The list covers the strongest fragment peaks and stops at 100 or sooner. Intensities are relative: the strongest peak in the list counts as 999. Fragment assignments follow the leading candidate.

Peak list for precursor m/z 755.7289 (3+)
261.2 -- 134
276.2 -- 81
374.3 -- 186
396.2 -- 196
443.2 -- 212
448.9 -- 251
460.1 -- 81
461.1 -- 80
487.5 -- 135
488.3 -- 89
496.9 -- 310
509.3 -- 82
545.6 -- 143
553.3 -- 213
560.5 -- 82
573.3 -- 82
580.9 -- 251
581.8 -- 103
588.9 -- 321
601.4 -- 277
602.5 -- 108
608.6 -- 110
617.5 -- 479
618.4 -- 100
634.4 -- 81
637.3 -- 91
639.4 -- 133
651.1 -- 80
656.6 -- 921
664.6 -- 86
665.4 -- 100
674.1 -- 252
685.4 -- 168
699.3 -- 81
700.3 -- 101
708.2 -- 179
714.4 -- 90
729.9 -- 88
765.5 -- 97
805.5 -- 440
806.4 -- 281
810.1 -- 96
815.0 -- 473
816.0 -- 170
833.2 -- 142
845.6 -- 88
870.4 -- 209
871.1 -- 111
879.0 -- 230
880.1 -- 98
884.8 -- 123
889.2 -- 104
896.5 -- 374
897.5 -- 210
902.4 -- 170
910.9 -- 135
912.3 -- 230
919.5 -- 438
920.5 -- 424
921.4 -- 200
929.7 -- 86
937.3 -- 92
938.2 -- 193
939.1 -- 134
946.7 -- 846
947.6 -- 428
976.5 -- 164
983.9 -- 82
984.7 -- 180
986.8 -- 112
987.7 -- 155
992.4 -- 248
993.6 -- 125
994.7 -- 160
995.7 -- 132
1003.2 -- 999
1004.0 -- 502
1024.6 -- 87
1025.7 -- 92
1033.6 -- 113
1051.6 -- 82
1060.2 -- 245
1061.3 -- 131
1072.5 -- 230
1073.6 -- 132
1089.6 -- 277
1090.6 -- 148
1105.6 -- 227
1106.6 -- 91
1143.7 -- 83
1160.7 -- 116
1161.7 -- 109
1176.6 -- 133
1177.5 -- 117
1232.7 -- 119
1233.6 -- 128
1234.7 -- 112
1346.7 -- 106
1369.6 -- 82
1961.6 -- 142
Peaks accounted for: y2 +NK = 261.2, y3 +L = 374.3, y5 +NI = 601.4, y7 +GF = 805.5, y8 +N = 919.5, y10 +GL = 1089.6, y11 +A = 1160.7, y11^2 = 580.9, b2 +FQ = 276.2, b7 = 665.4, b10 +QQA = 992.4, b10^2 = 496.9, b11 +I = 1105.6, b11^2 = 553.3, b12 +A = 1176.6, b12^2 = 588.9, b13 +G = 1233.6, b13^2 = 617.5, b14 +L = 1346.7, b14^2 = 674.1, b17^2 +NGF = 833.2, b19^2 +NI = 946.7, b20^2 +L = 1003.2, y11-NH3 = 1143.7, y12^2 or a7 = 637.3, y5+i = 602.5, y7+i = 806.4, b10+i = 993.6, y10+i = 1090.6, b11+i = 1106.6, b12+i = 1177.5, b13+i = 1234.7
Proposed peptides:
1. FQSGSSAQQAIAGLNGFNILNK	0.99
Chemical formula: C99H157N29O32 | Theoretical neutral mass: 2264.1549 Da | Matched intensity: 41% | Backbone bonds with an ion: 11 of 21 | Stretches of unproven order: F1-Q2, S3-A7, Q8-A10, G16-F17, N18-I19, N21-K22

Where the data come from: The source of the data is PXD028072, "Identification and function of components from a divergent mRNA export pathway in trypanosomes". Sampled organism(s): Trypanosoma cruzi Dm28c. Conditions of this sample: strain: Dm28c; genotype: wild type. The protease here was trypsin. Instrument for these spectra: LTQ Orbitrap XL ETD. Fragment tolerance: 0.5 m/z.